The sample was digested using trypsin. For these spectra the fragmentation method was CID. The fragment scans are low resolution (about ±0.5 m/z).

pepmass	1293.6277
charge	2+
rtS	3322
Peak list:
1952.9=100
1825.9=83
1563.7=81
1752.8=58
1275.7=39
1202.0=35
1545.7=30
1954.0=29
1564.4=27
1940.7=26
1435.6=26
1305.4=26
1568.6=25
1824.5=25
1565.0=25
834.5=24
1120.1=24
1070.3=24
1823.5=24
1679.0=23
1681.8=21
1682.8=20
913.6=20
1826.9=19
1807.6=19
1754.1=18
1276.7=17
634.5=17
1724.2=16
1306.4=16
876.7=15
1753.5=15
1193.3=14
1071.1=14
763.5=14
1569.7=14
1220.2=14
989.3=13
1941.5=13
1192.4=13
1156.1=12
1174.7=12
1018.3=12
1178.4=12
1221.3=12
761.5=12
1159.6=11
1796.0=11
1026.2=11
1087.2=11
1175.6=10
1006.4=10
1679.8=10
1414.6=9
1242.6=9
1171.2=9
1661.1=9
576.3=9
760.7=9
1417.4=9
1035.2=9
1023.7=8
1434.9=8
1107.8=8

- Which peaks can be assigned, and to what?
  634.5 y6, 761.5 b7, 763.5 y7, 834.5 y8, 913.6 y16^2+, 1006.4 b9-NH3, 1018.3 y10, 1035.2 y18^2+, 1120.1 y20^2+, 1174.7 y11, 1175.6 y11 M+1, 1202.0 y21^2+, 1305.4 y12, 1306.4 y12 M+1, 1434.9 y13, 1545.7 y14-H2O, 1563.7 y14, 1568.6 b13, 1569.7 b13 M+1, 1679.0 y15, 1679.8 y15 M+1, 1681.8 b14, 1682.8 b14 M+1, 1752.8 b15, 1825.9 y16, 1826.9 y16 M+1, 1940.7 y17, 1941.5 y17 M+1, 1952.9 b17, 1954.0 b17 M+1

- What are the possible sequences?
  LAYVAQDFDEEMRLAAESSALEK - 99%

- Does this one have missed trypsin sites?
  1 missed, following R13.

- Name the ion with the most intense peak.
  m/z 1952.9: b17, the first 17 residues (LAYVAQDFDEEMRLAAE), charge 1+.

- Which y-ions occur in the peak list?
  y6, y7, y8, y10, y11, y12, y13, y14, y15, y16, y17, y18, y20 and y21.